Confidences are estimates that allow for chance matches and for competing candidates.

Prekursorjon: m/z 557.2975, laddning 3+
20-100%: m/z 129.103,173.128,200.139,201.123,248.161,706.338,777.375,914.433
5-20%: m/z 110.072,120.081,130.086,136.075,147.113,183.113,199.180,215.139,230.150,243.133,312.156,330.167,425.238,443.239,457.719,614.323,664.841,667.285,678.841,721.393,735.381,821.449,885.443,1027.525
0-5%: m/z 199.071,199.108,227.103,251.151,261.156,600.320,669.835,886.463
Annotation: 147.113 y1, 248.161 y2, 706.338 y7, 777.375 y8, 914.433 y9, 457.719 y9^2, 1027.525 y10, 614.323 y12^2, 678.841 y13^2, 735.381 y14^2, 201.123 b2, 129.103 y1-H2O, 130.086 y1-NH3, 230.150 y2-H2O, 669.835 y13-H2O^2, 183.113 b2-H2O, 425.238 b4-H2O, 173.128 a2, 215.139 int(IE-CO), 243.133 int(IE), 251.151 int(IH), 312.156 int(IES-H2O), 330.167 int(IES), 110.072 imm(H)
Peptide: SLIESLIHAGANTDTK
Certainty: confident, 99%
PTMs: none; Formula: C71H120N20O26; Intensity explained: 77%; Species: Helicobacter cinaedi

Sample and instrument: Derived from Helicobacter cinaedi CCUG 18818 = ATCC BAA-847. Bacterial cells lysed in SDS/urea, reduced with DTT, alkylated with iodoacetamide, trypsin digested, StageTip desalted; nanoLC on 50 cm C18 column, Q Exactive HF-X DDA top-15 HCD; Mascot and X! Tandem search. The peptides result from digestion with trypsin.